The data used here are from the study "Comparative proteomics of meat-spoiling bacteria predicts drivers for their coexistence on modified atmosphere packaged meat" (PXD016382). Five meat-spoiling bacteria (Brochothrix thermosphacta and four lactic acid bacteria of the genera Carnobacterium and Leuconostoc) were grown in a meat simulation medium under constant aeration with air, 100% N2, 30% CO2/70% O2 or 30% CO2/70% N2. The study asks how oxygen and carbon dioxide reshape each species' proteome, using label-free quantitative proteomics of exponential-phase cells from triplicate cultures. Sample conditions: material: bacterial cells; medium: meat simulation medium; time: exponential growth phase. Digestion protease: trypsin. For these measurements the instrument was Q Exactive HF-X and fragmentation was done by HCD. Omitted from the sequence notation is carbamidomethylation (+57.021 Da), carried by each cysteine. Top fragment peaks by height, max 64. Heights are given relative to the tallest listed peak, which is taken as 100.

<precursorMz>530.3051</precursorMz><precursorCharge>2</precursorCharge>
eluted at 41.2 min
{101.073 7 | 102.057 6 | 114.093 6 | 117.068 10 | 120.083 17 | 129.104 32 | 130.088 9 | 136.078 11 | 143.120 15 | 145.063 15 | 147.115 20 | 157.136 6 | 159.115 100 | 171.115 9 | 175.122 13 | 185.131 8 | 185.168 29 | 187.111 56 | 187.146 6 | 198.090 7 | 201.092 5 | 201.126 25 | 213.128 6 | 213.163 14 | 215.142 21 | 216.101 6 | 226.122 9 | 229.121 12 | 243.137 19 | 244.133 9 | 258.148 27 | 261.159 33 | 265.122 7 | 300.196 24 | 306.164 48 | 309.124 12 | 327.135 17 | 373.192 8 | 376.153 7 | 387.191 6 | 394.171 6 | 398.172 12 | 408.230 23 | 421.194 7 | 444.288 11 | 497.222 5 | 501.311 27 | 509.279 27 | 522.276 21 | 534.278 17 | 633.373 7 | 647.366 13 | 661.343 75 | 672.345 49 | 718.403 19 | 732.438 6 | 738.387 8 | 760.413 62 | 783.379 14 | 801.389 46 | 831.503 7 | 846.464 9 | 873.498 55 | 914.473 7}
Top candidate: SVIVCGPSLK
Estimated confidence: 0.99
Modified residues: only the fixed ones; Molecular formula: C46H82N12O14S; Monoisotopic mass: 1058.5794 Da; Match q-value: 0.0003; Order taken from the database: S1-V2, P7-L9
Peak identities:
m/z 147.115: y1+
m/z 444.288: y4+
m/z 501.311: y5+
m/z 661.343: y6+
m/z 760.413: y7+
m/z 873.498: y8+
m/z 187.111: b2+
m/z 300.196: b3+
m/z 129.104: y1-H2O+
m/z 130.088: y1-NH3+
m/z 159.115: a2+
Likely also present: SGLEYTFNK/2 at m/z 529.77, with b2+ 145.063, b3+ 258.148, y2+ 261.159, b4+ 387.191, y3+ 408.230, y4+ 509.279, y5+ 672.345, y6+ 801.389, y7+ 914.473